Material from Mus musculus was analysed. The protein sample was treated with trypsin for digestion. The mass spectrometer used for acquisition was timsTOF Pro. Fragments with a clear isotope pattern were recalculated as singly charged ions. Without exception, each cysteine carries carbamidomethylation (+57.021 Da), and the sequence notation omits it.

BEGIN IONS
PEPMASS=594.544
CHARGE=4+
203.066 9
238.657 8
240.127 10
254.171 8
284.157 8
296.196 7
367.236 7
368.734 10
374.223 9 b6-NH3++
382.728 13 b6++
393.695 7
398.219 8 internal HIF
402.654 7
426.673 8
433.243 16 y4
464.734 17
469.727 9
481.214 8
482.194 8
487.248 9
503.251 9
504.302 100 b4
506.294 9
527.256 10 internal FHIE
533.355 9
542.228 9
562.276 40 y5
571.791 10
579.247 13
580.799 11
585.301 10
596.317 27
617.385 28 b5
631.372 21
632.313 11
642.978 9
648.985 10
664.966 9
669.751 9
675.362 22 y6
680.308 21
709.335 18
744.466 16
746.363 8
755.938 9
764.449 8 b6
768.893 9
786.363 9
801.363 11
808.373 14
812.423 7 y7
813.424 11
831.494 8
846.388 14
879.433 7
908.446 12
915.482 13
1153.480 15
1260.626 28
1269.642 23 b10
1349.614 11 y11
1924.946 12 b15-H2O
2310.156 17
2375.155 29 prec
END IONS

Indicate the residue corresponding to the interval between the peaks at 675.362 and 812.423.
Observed 137.061, residue mass 137.059, matched to histidine (H).

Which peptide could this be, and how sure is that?
IRPHIFFDDQM(ox)FHIESAQK
Certainty: 0.99

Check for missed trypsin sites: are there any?
No missed sites.

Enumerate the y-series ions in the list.
y4, y5, y6, y7 and y11.

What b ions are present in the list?
b4, b5, b6 and b10.

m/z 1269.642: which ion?
It is b10 at m/z 1269.642: the first 10 residues (IRPHIFFDDQ), charge 1+.